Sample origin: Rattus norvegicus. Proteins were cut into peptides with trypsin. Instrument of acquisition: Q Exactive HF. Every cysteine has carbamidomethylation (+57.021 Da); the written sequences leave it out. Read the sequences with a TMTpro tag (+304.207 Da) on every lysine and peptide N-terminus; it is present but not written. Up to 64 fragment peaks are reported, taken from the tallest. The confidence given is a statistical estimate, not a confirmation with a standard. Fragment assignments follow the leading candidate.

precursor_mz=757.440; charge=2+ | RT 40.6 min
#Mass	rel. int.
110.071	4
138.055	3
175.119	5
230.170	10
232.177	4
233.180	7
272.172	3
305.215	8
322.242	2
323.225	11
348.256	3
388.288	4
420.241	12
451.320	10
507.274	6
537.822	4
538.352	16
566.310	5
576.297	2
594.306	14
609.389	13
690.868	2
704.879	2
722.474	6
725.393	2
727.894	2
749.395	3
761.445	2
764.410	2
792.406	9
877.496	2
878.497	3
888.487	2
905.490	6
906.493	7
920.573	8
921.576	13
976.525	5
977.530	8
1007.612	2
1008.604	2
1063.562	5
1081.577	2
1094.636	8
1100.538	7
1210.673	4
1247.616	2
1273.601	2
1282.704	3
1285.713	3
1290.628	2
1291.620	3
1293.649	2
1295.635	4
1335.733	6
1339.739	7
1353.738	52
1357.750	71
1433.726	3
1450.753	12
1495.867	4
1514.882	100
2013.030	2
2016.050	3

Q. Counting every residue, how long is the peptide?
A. Number of residues: 9.

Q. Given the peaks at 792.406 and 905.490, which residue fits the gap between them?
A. That is a gap of 113.084, so it matches leucine or isoleucine (L/I) (residue mass 113.084).

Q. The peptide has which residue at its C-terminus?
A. Lysine, written K.

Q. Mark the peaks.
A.
y1+ 451.320
y2+ 538.352
y3+ 609.389
y4+ 722.474
y6+ 920.573
y7+ 1007.612
y8+ 1094.636
b1+ 420.241
b2+ 507.274
b3+ 594.306
b5+ 792.406
b6+ 905.490
b7+ 976.525
b8+ 1063.562
b3-H2O+ 576.297
a3+ 566.310
a5+ 764.410
a6+ 877.496
cleaved tag 305.215

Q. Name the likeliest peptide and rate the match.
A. DSSPTLASK (99%)

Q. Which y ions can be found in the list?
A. y1, y2, y3, y4, y6, y7 and y8.

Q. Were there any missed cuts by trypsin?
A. Missed cleavages: none.

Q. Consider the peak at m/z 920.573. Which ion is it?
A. For m/z 920.573, the assignment is y6+: the last 6 residues (PTLASK), charge 1+.

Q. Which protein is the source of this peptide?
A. Signal-induced proliferation-associated 1-like protein 1 (Sipa1l1, O35412), residues 1750 to 1758 (other genes whose proteins hold it: 1).